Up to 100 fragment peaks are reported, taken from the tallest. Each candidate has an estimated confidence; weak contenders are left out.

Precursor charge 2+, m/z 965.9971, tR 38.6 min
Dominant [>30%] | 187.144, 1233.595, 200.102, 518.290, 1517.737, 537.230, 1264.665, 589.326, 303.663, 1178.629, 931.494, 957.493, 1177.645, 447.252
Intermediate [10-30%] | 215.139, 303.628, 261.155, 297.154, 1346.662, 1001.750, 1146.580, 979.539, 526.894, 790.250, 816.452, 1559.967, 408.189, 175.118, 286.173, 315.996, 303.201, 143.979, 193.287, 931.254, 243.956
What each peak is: y2 = 261.155; y3 = 447.252; y4 = 518.290; y5 = 589.326; y7 = 816.452; y8 = 931.494; y10 = 1146.580; y11 = 1233.595; y12 = 1346.662; y14 = 1517.737; b2 = 215.139; b3 = 286.173; a2 = 187.144; internal-AQ = 200.102
Peptide candidates: {"TIAQGNLSNTDVQAAK(cm)NK": "75%"}

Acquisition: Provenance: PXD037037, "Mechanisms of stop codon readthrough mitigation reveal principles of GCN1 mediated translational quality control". Species in the dataset: Caenorhabditis elegans and Homo sapiens. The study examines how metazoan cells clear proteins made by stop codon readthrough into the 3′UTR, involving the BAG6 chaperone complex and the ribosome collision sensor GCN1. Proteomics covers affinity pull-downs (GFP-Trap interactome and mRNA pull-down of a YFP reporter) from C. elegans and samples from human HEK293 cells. Proteolysis was carried out with trypsin. Acquisition details: instrument Q Exactive HF, fragmentation HCD.